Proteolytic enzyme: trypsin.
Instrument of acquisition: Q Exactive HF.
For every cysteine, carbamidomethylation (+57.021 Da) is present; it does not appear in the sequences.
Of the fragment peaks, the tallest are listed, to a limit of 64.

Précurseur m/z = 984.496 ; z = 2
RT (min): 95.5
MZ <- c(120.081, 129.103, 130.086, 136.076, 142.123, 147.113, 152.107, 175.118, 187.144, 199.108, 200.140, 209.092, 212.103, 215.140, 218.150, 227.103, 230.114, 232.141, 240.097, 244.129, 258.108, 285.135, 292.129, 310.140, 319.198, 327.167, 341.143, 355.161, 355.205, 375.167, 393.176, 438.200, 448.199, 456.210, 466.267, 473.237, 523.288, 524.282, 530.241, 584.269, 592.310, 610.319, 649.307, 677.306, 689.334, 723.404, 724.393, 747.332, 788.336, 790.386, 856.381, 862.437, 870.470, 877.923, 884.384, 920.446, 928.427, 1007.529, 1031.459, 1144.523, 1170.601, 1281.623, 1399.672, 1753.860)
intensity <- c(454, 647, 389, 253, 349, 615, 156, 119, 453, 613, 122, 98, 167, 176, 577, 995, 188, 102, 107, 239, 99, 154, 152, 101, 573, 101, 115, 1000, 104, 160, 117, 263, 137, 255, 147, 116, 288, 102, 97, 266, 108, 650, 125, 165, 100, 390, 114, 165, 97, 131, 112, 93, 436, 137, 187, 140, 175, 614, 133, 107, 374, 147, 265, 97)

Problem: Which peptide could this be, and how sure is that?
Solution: LTPEQTQYHFLSGFTAK - 0.99

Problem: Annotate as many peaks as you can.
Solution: imm. F (120.081), y1-H2O (129.103), y1-NH3 (130.086), imm. Y (136.076), y1 (147.113), a2 (187.144), internal TP (199.108), y2-H2O (200.140), internal PE-H2O (209.092), internal QT-H2O (212.103), b2 (215.140), y2 (218.150), internal PE (227.103), internal QT (230.114), internal EQ-H2O (240.097), internal EQ (258.108), internal HF (285.135), internal QY (292.129), y3 (319.198), internal PEQ (355.161), internal TQY-H2O (375.167), internal TQY (393.176), internal YHF (448.199), internal TPEQ (456.210), y4 (466.267), y5 (523.288), internal PEQTQ (584.269), y6-H2O (592.310), y6 (610.319), y7 (723.404), internal PEQTQY (747.332), y8 (870.470), y9 (1007.529), y10 (1170.601), y11-NH3 (1281.623), y15 (1753.860)

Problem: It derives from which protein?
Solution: Phosphoenolpyruvate carboxykinase (ATP) (pckA, B4F025, Proteus mirabilis), residues 373 to 389.

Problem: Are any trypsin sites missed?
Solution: No, none.

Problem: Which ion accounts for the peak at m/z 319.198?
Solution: Identity of m/z 319.198: y3 - the last 3 residues (TAK), charge 1+.

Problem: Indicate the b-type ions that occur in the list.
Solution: b2.